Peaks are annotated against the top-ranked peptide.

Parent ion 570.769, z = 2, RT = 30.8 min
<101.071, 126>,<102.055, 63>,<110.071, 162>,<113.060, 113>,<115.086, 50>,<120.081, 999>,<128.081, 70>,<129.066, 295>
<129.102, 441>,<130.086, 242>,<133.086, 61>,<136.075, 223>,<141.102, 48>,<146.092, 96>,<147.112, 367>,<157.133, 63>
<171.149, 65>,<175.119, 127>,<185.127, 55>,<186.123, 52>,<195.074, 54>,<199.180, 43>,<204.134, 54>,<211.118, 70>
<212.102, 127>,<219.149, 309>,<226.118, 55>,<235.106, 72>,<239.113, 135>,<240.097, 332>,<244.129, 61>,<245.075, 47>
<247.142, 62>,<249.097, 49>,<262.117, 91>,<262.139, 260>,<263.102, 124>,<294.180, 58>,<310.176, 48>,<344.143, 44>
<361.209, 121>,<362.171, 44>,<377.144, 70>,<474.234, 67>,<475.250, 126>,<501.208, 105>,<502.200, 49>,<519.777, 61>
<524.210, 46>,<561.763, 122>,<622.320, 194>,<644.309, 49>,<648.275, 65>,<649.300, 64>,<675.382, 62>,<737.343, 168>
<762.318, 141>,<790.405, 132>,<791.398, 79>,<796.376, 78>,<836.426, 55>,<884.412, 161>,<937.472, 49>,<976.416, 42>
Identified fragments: 101.07: a1, 120.08: Imm-F, 129.10: y1-H2O, 130.09: y1-NH3, 147.11: y1, 235.11: FD-CO internal, 239.11: b2-H2O, 240.10: b2-NH3, 244.13: y2-H2O, 262.12: FN internal, 262.14: y2, 263.10: FD internal, 361.21: y3, 377.14: DFN internal, 475.25: y4, 501.21: b4-H2O, 524.21: FDFN internal, 561.76: parent-H2O++, 622.32: y5, 648.28: b5-H2O, 737.34: y6, 762.32: b6-H2O, 884.41: y7, 976.42: b8-H2O
Proposed peptides:
1) QQFDFNVDK, 99%
Modified residues: none | Formula: C51H73N13O17 | Bond coverage: 7 of 8 | Source protein: SPATS2-like protein (SPATS2L, Q9NUQ6) | Protein positions: 34-42 | Neutral mass: 1139.523 Da

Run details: The origin of the sample is Homo sapiens. Sample details: run type: fraction series; strain: MHCC97H; material: cells; health: hepatocellular carcinoma; method: Q Exactive, data-dependent LC-MS/MS. The spectra were recorded with HCD fragmentation.